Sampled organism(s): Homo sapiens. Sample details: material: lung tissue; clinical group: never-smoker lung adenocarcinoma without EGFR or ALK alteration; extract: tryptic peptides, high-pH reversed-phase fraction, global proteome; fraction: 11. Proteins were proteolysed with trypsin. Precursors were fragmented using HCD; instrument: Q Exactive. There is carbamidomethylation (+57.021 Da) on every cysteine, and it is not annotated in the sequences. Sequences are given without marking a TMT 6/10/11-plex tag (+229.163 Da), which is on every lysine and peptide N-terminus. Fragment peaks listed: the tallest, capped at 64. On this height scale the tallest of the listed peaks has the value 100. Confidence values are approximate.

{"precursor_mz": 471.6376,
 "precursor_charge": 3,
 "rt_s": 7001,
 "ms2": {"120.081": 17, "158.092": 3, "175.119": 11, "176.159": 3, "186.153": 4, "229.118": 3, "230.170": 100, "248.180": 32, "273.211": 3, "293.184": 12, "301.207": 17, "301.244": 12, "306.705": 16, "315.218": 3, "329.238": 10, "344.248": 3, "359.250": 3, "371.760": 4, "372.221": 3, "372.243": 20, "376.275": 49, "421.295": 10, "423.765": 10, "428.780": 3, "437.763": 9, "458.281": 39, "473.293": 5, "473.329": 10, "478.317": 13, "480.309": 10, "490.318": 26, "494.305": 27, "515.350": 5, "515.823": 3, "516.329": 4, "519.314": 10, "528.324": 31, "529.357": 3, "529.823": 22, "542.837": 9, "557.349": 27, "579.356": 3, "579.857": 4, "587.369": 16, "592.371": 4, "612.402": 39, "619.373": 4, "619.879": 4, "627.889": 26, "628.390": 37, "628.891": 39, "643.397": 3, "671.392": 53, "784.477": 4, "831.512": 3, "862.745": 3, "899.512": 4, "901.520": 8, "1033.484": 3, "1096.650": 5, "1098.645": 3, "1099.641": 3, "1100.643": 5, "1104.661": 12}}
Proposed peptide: VEVNIPRK, 0.99
Modified residues: only the fixed ones; Calculated mass: 1411.8917 Da; Error: -0.5 ppm; Explained intensity: 46%; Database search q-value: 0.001; Precursor neutral mass: 1411.891 Da; Residues the ladder does not order: P6-R7
What each peak is: 230.170 [whole tag], 671.392 [b4], 376.275 [y1], 612.402 [y3-NH3], 458.281 [b2], 557.349 [b3], 306.705 [y3-NH3++], 478.317 [y6++], 301.244 [a1], 329.238 [b1], 519.314 [b7++], 542.837 [y7++], 515.350 [y2-NH3], 784.477 [b5], 371.760 [y4++], 359.250 [y1-NH3], 529.357 [a3], 643.397 [a4], 315.218 [y3++], 428.780 [y5++]